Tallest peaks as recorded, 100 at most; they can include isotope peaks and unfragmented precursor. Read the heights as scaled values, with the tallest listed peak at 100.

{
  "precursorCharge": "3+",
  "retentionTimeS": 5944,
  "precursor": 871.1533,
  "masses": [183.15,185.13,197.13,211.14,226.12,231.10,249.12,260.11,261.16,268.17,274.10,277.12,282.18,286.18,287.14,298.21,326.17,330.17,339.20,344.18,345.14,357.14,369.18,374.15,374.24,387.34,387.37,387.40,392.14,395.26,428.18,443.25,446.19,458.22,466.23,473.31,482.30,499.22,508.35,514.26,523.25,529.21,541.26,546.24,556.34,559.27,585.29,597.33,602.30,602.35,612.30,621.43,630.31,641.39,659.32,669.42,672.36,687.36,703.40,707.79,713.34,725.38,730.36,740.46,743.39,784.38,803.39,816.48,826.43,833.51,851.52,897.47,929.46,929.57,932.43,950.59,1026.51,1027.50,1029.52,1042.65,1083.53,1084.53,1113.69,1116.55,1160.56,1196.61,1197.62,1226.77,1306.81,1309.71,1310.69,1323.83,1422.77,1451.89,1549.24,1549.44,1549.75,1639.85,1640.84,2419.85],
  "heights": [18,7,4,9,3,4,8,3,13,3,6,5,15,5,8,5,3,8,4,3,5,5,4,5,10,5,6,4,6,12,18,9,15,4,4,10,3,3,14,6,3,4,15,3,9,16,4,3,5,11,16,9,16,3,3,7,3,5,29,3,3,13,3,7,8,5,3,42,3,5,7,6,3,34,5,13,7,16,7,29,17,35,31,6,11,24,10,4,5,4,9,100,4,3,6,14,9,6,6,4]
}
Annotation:
- 261.16: y2
- 374.24: y3
- 473.31: y4
- 602.35: y5
- 703.40: y6
- 816.48: y7
- 929.57: y8
- 1042.65: y9
- 1113.69: y10
- 1226.77: y11
- 1323.83: y12
- 1451.89: y13
- 446.19: b5
- 559.27: b6
- 630.31: b7
- 743.39: b8
- 1029.52: b11
- 1160.56: b12
- 1306.81: y12-NH3
- 357.14: b4-H2O
- 428.18: b5-H2O
- 541.26: b6-H2O
- 612.30: b7-H2O
- 725.38: b8-H2O
- 826.43: b9-H2O
- 897.47: b10-H2O
- 183.15: PI-CO internal
- 185.13: AI internal
- 211.14: PI internal
- 226.12: QP internal
- 231.10: TE internal
- 260.11: MQ internal
- 268.17: ALT-H2O internal
- 274.10: ASD internal
- 282.18: PIA internal
- 286.18: ALT internal
- 287.14: TAN internal
- 298.21: IAL internal
- 326.17: ITE-H2O internal
- 330.17: TEV internal
- 339.20: QPI internal
- 344.18: ITE internal
- 345.14: ASDA internal
- 374.15: NMQ internal
- 395.26: PIAL internal
- 443.25: ITEV internal
- 508.35: PIALL internal
- 621.43: PIALLI internal
Peptide call: TASDAIALTANMQPIALLITEVINK
Reliability: firm
Other possibilities: nothing close
Mass error: +3.0 ppm
Share of listed intensity explained: 64%
Cleavages seen: 17 of 24
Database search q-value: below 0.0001
Precursor neutral mass: 2610.438 Da
Stretches of unproven order: T1-A5, T9-N11, N24-K25
Likely also present: FEDPVTALVSELLLGPQNHDFLR (3+), giving b2 277.12, b3 392.14, y5 687.36, y7 929.46, y8 1026.51, y9 1083.53, y10 1196.61, y11 1309.71

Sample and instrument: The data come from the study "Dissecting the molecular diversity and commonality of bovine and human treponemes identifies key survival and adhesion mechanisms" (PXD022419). Conditions of this sample: organism: Treponema phagedenis; material: cell pellet. The digest was prepared with trypsin. Data were collected on Q Exactive.